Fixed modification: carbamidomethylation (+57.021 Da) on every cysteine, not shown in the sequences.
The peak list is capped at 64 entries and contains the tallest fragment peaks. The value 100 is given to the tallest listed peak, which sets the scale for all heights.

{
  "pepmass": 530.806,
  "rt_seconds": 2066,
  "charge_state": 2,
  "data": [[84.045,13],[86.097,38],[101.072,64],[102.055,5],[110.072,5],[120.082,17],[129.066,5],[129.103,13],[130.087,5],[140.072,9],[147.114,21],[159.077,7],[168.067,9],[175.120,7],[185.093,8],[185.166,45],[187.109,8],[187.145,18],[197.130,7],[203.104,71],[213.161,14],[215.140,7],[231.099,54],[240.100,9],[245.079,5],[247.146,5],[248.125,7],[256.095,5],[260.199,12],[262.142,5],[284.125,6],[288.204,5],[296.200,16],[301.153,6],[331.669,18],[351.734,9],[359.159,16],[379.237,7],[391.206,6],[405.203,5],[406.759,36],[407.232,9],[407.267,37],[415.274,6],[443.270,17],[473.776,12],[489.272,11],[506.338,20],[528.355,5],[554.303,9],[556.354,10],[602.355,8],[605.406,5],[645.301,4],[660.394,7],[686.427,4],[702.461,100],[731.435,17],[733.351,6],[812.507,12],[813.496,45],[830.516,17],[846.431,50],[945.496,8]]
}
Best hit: TEQPVVFLK
Confidence: near certain
Mods: none
Monoisotopic mass: 1059.5964 Da
Cleavages seen: 7 of 8
Precursor neutral mass: 1059.597 Da
Stretches of unproven order: T1-E2
Annotated peaks:
ion	m/z
y1+	147.114
y2+	260.199
y3+	407.267
y4+	506.338
y5+	605.406
y6+	702.461
y6++	351.734
y7+	830.516
b2+	231.099
b3+	359.159
y1-H2O+	129.103
y1-NH3+	130.087
y7-NH3+	813.496
a2+	203.104
internal PV	197.130
internal VF	247.146
internal PVV	296.200
internal PVVF	443.270
internal PVVFL	556.354
Imm-E-H2O	84.045
Imm-L/I	86.097
Imm-Q	101.072
Imm-E	102.055
Imm-F	120.082
Apparently also in the isolation window: LVDELGGLDK (2+, m/z 529.79): b2+ 213.161, y2+ 262.142, y5+ 489.272, y6+ 602.355, y8+ 846.431, y9+ 945.496

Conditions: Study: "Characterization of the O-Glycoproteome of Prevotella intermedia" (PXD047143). The biological material was derived from Prevotella intermedia ATCC 25611 = DSM 20706. Sample details: strain: ATCC 25611. Digested with trypsin. The measurements were made on Orbitrap Fusion Lumos.